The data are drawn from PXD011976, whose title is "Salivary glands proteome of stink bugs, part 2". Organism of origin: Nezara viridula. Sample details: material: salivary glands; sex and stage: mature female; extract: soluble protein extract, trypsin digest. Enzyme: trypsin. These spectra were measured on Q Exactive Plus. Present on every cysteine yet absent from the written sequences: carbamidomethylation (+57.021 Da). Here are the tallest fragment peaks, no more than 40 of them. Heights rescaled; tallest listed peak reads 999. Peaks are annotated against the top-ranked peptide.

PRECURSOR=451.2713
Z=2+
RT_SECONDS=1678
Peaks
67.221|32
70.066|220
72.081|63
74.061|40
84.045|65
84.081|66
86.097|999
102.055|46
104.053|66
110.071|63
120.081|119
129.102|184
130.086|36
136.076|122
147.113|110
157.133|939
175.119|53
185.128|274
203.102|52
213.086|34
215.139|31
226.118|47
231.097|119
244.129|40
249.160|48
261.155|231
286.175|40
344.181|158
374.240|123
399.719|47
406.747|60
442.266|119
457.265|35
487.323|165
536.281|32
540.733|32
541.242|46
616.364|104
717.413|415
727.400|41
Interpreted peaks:
147.113	y1+
261.155	y2+
374.240	y3+
487.323	y4+
616.364	y5+
717.413	y6+
185.128	b2+
286.175	b3+
129.102	y1-H2O+
130.086	y1-NH3+
244.129	y2-NH3+
406.747	y7-H2O++
157.133	a2+
442.266	p-H2O++
203.102	internal TE-CO
213.086	internal TE-H2O
215.139	internal LT
231.097	internal TE
344.181	internal LTE
457.265	internal LTEL
74.061	immonium T
84.045	immonium E-H2O
84.081	immonium K-NH3
86.097	immonium L/I
102.055	immonium E
Proposed peptide: ALTELLNK
Est. probability: 99%
Formula: C40H72N10O13 | Precursor mass error: +0.0 ppm | Matched intensity: 81% | Bonds covered: 6 of 7 | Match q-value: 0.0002 | Order not shown by the fragments: A1-L2